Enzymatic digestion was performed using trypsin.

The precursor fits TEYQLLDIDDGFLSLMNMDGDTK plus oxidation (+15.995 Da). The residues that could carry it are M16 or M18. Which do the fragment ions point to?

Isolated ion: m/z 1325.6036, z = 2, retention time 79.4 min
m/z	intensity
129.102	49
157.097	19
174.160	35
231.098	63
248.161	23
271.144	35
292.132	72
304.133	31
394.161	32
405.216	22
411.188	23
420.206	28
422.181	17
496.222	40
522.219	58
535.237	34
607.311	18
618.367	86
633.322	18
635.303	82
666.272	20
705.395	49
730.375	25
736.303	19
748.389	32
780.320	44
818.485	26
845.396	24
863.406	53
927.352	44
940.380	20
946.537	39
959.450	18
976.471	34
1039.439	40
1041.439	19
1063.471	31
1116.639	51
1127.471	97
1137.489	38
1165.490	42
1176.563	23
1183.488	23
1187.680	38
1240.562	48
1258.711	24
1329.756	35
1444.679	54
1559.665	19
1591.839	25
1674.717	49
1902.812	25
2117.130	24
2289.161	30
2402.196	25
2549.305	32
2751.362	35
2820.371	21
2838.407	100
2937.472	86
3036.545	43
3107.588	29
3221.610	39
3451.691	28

The position is M16, as in TEYQLLDIDDGFLSLM[Oxidation]NMDGDTK. Checked against y6 at 666.272 and y7 at 780.320: M16 fits, no fit for M18.

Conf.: 0.99
Fragment ions:
mz,ion
1127.471,y10
635.303,b5
231.098,b2
522.219,b4
129.102,y1-H2O
1240.562,y11
927.352,y8
780.320,y7
535.237,y5
748.389,b6
394.161,b3
1063.471,y10-CH4SO
420.206,y4
730.375,b6-H2O
1902.812,y17
248.161,y2
1176.563,y11-CH4SO
405.216,int. YQL
666.272,y6
1559.665,y14
607.311,a5
Another precursor seems to contribute: GVM[Oxidation]GYTEDAVVSSDFLGDTHSSIFDAAAGIQLSPQFVK [z=3] - b2 157.097, b3 304.133, y6 705.395, y8 946.537, b10 1039.439, y10 1116.639, y11 1187.680, y12 1258.711, y13 1329.756, y15 1591.839, y22 2289.161, y24 2549.305, y26 2751.362, y27 2838.407, y28 2937.472, y29 3036.545, y30 3107.588